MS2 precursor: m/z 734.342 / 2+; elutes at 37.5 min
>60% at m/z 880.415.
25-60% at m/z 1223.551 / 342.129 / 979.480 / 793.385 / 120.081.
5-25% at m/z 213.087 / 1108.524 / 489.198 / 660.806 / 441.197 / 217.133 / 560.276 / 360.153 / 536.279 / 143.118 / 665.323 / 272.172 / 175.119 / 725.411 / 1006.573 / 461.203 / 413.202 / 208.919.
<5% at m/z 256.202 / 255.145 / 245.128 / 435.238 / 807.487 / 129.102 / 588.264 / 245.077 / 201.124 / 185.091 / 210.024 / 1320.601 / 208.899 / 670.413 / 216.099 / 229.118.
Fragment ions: 175.119 [y1 +R]; 272.172 [y2 +P]; 435.238 [y3 +Y]; 536.279 [y4 +T]; 665.323 [y5 +E]; 793.385 [y7 +GA]; 880.415 [y8 +S]; 979.480 [y9 +V]; 1108.524 [y10 +E]; 1223.551 [y11 +D]; 1320.601 [y12 +P]; 660.806 [y12++]; 245.128 [b2 +FP]; 360.153 [b3 +D]; 489.198 [b4 +E]; 588.264 [b5 +V]; 255.145 [y2-NH3]; 217.133 [a2]; 461.203 [a4]; 185.091 [int. PD-CO]; 201.124 [int. EV-CO]; 213.087 [int. PD]; 216.099 [int. SGA]; 229.118 [int. EV]; 245.077 [int. DE]; 342.129 [int. PDE]; 441.197 [int. PDEV]; 120.081 [F immonium]
Top hit: FPDEVSGAETYPR
Confidence in the match: 0.99
Alternatives: none
Formula: C65H94N16O23
Monoisotopic mass: 1466.6678 Da
Share of listed intensity explained: 86%
Backbone bonds with an ion: 11 of 12
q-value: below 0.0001
Measured neutral mass: 1466.669 Da

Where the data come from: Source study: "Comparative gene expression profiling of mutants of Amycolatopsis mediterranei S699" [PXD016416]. The sample material stems from Amycolatopsis mediterranei S699. Experimental condition: material: cells. Proteins were proteolysed with trypsin. Mass spectrometer used: Q Exactive.